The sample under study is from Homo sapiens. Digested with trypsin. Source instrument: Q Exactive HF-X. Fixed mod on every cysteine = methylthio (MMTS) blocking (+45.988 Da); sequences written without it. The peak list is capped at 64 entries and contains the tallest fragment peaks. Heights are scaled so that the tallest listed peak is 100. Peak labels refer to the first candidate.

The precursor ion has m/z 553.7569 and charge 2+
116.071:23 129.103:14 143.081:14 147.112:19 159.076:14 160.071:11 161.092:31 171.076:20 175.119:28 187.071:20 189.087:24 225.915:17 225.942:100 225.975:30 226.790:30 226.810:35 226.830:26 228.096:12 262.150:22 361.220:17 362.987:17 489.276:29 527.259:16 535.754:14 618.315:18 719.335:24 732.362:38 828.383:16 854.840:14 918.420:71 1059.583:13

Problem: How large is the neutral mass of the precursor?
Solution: 1105.499 Da, found by subtracting 1.00728 from the m/z and multiplying the difference by 2.

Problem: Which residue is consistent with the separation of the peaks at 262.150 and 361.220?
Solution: The observed gap, 99.070, agrees with the residue mass of valine (V), 99.068.

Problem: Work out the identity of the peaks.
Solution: 161.092 a2; 171.076 b2-H2O; 175.119 y1; 189.087 b2; 228.096 b3-H2O; 262.150 y2; 361.220 y3; 489.276 y4; 618.315 y5; 732.362 y6; 918.420 y8

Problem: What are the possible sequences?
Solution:
- STGENEQVSR (99%)

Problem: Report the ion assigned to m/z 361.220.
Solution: m/z: 361.220 | Ion: y3 | Description: the last 3 residues (VSR), charge 1+

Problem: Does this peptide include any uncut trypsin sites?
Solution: Missed cleavages: none.

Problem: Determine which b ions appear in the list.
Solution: b2.